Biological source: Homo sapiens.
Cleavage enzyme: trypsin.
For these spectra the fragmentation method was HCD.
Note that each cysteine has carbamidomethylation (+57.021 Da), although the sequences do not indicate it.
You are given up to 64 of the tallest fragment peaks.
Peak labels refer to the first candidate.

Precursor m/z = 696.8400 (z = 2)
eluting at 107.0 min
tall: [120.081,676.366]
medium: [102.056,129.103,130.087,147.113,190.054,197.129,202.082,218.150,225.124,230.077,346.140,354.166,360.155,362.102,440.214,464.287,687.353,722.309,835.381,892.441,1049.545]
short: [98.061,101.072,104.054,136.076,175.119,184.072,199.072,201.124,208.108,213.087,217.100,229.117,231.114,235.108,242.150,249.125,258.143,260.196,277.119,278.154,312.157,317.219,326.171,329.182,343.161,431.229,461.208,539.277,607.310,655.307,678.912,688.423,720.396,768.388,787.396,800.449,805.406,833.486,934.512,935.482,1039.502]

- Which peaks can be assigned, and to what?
  147.113: y1 +K; 218.150: y2 +A; 317.219: y3 +V; 464.287: y4 +F; 676.366: y6 +PD; 805.406: y7 +E; 892.441: y8 +S; 1039.502: y9 +F; 225.124: b2 +[-17.0265]-QL; 354.166: b3 +E; 129.103: y1-H2O; 130.087: y1-NH3; 201.124: y2-NH3; 787.396: y7-H2O; 197.129: a2; 326.171: a3; 213.087: internal PD; 235.108: internal FS; 249.125: internal EF-CO; 277.119: internal EF; 360.155: internal PDF; 101.072: immonium Q; 102.056: immonium E; 120.081: immonium F

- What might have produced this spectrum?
  [-17.0265]-QLEFSEPDFVAK (99%)

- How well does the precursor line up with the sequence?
  Referenced to the computed m/z of 696.8377, the error is +3.3 ppm.

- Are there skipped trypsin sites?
  None.

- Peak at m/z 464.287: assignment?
  m/z 464.287 is y4: the last 4 residues (FVAK), charge 1+.